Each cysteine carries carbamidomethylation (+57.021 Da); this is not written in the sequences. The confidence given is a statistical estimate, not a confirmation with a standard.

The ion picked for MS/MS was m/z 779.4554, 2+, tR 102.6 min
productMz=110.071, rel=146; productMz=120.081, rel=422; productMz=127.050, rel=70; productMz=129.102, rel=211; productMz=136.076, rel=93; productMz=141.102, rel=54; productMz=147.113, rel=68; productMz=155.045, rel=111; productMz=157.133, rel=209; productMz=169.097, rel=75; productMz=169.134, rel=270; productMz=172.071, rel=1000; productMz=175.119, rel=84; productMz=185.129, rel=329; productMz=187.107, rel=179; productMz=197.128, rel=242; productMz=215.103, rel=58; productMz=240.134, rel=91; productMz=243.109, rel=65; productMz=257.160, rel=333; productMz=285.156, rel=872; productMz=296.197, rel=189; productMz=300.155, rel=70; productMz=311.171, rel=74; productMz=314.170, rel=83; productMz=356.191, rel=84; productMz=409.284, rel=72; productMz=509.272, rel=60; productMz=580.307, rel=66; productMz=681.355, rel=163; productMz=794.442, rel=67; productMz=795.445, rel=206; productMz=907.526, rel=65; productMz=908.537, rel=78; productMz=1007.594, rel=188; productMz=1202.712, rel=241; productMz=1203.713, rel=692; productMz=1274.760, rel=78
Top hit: GNIAPVVLLTAFSQK
Confidence in the match: 99%
Could also be: none close
Mods: none
Formula: C72H120N18O20
Cleavages seen: 9 of 14
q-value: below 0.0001
Protein match: Response regulator (NMQ05_09030, A0ACD4BCA7)
Protein positions: 86-100
Residues the ladder does not order: G1-N2, P5-V7, F12-Q14
Marked peaks:
* 172.071 = b2
* 285.156 = b3
* 120.081 = imm F
* 257.160 = a3
* 185.129 = int(IA)
* 169.134 = int(PV-CO)
* 197.128 = int(PV)
* 1202.712 = y11
* 129.102 = y1-H2O
* 157.133 = int(IA-CO)
* 296.197 = int(PVV)
* 681.355 = y6
* 155.045 = b2-NH3
* 356.191 = b4
* 169.097 = int(AP)
* 147.113 = y1
* 794.442 = y7
* 580.307 = y5
* 907.526 = y8
* 509.272 = y4
* 141.102 = int(AP-CO)

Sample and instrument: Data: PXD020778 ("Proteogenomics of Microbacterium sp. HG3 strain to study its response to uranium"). The sample was sourced from Microbacterium sp. Sample conditions: strain: HG3. Protease for the digest: trypsin. Instrument used: Q Exactive HF.